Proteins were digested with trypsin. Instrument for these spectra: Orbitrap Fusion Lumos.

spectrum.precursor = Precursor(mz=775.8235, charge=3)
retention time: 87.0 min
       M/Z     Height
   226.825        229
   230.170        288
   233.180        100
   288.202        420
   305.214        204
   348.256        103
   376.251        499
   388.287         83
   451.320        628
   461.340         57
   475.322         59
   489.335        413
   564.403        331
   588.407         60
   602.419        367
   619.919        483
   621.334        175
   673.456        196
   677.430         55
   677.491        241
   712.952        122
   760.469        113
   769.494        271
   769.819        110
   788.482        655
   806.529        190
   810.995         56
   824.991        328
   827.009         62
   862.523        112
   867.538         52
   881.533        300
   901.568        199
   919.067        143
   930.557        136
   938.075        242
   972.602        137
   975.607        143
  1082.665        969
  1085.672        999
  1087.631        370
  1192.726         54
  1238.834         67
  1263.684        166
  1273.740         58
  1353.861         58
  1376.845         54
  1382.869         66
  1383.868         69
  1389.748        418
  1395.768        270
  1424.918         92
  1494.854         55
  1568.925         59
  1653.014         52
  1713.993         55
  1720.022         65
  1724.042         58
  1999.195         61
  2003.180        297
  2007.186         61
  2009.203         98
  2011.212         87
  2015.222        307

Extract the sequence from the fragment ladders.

From precursor m/z 775.8235 and charge 3+, the neutral mass comes to 2324.449 Da.

With water plus a proton (19.018) as the starting point, the y ladder from the C-terminus reads:
y1 451.320: +432.302 = K(+304.21)
y2 564.403: +113.083 = L/I
y3 677.491: +113.088 = L/I
y4 806.529: +129.038 = E
y5 1238.834: +432.305 = K(+304.21)
y6 1353.861: +115.027 = D
y ion 1653.014: +299.153 = a gap that may be L/I + W (this step gives no order)
y ion 1724.042: +71.028 = A
Step from the final y ion to the whole peptide (MH+): 601.41 = a gap, not read here

b series read N-terminus first; origin at a proton (1.007):
b1 376.251: +375.244 = A with the terminal +304.21
b2 489.335: +113.084 = L/I
b3 602.419: +113.084 = L/I
b4 673.456: +71.037 = A
b5 788.482: +115.026 = D
b6 901.568: +113.086 = L/I
b7 972.602: +71.034 = A
b8 1087.631: +115.029 = D

This spectrum was matched to (tmtpro)-ALLADIADK(tmtpro)ELLK(tmtpro), which has a computed mass of 2324.450 Da. These steps cannot tell L from I.

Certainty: 0.99
Fragment annotation: 451.320 [y1], 564.403 [y2], 677.491 [y3], 806.529 [y4], 1238.834 [y5], 619.919 [y5++], 1353.861 [y6], 677.430 [y6++], 712.952 [y7++], 769.494 [y8++], 1653.014 [y9], 827.009 [y9++], 1724.042 [y10], 862.523 [y10++], 919.067 [y11++], 975.607 [y12++], 376.251 [b1], 489.335 [b2], 602.419 [b3], 673.456 [b4], 788.482 [b5], 901.568 [b6], 972.602 [b7], 1087.631 [b8], 760.469 [b9++], 824.991 [b10++], 881.533 [b11++], 938.075 [b12++], 348.256 [a1], 461.340 [a2], 769.819 [prec-H2O+++], 305.214 [whole tag]
Probably mixed in: (tmtpro)-GLINLDFADIR (2+), giving 288.202 [y2], 475.322 [b2], 588.407 [b3], 621.334 [y5], 930.557 [b6], 1263.684 [b9]